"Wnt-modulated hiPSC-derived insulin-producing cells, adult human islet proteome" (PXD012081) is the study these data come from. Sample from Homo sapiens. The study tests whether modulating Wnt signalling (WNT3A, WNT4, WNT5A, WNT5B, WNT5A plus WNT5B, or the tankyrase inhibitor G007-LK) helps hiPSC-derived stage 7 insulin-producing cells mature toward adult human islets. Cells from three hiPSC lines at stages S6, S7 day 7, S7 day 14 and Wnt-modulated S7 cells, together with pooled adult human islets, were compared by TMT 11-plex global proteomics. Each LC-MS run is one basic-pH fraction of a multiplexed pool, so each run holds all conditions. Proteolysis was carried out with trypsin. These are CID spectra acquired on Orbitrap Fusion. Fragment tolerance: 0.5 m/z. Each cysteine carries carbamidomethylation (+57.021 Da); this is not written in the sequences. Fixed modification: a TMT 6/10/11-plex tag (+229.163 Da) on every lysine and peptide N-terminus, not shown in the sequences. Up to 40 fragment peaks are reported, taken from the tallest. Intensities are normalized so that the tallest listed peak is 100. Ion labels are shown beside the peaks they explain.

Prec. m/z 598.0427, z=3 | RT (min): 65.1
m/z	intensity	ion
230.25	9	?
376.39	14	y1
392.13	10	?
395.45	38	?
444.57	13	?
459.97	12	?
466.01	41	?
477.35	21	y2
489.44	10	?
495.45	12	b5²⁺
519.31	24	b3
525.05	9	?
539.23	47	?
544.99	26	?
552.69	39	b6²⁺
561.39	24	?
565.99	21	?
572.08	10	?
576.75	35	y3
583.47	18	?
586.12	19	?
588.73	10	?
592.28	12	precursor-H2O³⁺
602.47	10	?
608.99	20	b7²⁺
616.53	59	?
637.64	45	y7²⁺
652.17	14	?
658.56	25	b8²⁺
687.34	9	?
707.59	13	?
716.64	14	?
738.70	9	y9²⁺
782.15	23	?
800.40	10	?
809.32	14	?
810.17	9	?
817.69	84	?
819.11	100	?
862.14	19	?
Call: SSDKLNLVTK
P(correct): 99%
Matched intensity: 27%
Taxon: Homo sapiens
Residues the ladder does not order: S2-D3, K4-L5